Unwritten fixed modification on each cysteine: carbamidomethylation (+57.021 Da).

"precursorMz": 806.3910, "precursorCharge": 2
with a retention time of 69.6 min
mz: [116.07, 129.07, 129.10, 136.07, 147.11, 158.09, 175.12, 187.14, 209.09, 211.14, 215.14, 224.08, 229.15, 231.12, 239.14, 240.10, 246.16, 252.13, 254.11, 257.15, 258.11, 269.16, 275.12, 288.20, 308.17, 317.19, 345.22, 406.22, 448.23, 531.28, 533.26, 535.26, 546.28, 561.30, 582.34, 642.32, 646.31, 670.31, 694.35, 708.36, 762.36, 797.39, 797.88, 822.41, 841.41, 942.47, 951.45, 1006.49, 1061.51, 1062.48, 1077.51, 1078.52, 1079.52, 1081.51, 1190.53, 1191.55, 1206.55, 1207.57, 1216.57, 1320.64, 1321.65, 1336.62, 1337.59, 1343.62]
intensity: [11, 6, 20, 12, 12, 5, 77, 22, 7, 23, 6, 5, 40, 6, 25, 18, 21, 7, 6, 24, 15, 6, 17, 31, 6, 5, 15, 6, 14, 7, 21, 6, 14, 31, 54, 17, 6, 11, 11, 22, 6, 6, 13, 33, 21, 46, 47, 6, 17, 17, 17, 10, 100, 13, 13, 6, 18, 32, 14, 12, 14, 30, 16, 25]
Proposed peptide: [+26.0157]-NKHEAMITDLEER 80%; another sequence or form 20%
Precursor neutral mass: 1610.767 Da
Ion assignments: 158.09 y(1)-NH3, 175.12 y(1), 252.13 b(2)-NH3, 269.16 b(2), 406.22 b(3), 535.26 b(4), 546.28 y(4), 646.31 b(11)-NH3^2, 762.36 y(6), 797.39 parent-H2O^2, 797.88 parent-NH3^2, 951.45 b(8), 1006.49 y(8), 1077.51 y(9), 1206.55 y(10), 1343.62 y(11)

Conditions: The sample derives from Mus musculus. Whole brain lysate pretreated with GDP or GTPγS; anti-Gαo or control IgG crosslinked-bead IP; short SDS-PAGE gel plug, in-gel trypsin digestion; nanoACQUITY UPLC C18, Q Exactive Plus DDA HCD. The protease here was trypsin. MS2 spectra: HCD, acquired on Q Exactive Plus.